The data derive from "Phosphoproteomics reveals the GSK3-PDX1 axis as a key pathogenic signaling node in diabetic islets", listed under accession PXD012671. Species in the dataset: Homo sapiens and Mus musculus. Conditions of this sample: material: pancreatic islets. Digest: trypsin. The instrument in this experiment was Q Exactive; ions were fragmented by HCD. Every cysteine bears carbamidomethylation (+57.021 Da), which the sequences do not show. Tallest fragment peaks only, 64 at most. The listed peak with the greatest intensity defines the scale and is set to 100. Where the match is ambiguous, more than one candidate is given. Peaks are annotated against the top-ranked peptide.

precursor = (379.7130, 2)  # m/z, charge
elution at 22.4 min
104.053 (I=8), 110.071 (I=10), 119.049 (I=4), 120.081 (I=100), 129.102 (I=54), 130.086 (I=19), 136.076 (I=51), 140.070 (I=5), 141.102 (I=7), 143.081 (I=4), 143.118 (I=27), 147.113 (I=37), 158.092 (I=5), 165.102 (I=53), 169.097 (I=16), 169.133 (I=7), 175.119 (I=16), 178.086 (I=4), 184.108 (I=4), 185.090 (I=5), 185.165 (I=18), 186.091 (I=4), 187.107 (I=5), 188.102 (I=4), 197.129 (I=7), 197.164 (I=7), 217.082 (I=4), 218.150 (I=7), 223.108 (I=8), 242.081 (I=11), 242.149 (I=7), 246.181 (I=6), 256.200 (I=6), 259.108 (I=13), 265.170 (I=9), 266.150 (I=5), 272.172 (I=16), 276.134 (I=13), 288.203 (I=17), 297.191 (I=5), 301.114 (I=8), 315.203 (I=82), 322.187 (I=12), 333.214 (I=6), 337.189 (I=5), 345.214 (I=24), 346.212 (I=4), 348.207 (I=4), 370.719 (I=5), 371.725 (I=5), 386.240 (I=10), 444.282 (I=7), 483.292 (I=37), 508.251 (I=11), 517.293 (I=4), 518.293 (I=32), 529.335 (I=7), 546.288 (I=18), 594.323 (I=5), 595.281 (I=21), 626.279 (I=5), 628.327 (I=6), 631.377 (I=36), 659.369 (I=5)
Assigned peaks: 147.113 y1, 218.150 y2, 315.203 y3, 386.240 y4, 483.292 y5, 242.149 y5++, 276.134 b2, 129.102 y1-H2O, 130.086 y1-NH3, 297.191 y3-H2O, 594.323 y6-NH3, 259.108 b2-NH3, 595.281 b6-NH3, 266.150 int PAP, 337.189 int PAPA, 120.081 imm(F)
Match: FQPAPAK, 98%
PTMs: none | Elemental formula: C36H55N9O9 | Explained intensity: 43% | Cleavages seen: 5 of 6 | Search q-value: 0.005 | Protein match: [F-actin]-monooxygenase MICAL3 (MICAL3, Q7RTP6) | Position in protein: 1282-1288 | Taxon: Homo sapiens | Order not shown by the fragments: F1-Q2